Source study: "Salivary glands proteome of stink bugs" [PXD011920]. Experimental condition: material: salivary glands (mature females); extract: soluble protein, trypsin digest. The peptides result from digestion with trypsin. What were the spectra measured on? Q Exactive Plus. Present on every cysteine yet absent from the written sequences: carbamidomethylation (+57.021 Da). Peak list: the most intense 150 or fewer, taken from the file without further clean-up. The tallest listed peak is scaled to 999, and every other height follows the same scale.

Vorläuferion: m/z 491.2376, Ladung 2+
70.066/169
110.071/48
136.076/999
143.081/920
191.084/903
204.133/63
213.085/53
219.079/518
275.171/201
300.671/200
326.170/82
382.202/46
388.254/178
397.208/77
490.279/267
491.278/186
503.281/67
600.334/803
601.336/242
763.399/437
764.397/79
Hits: {"SMYPDLAGK": "confident"}
Calculated monoisotopic mass: 980.4637 Da
Precursor error: -3.1 ppm
Explained intensity: 78%
Measured neutral mass: 980.461 Da
Stretches of unproven order: S1-M2, G8-K9
Peaks accounted for:
y2 204.133
y3 275.171
y4 388.254
y5 503.281
y6 600.334
y6²⁺ 300.671
y7 763.399
y7²⁺ 382.202
b2 219.079
a2 191.084
internal-PD 213.085
internal-PDL 326.170
internal-PDLA 397.208
immonium P 70.066
immonium Y 136.076
y6 iso1 601.336
y7 iso1 764.397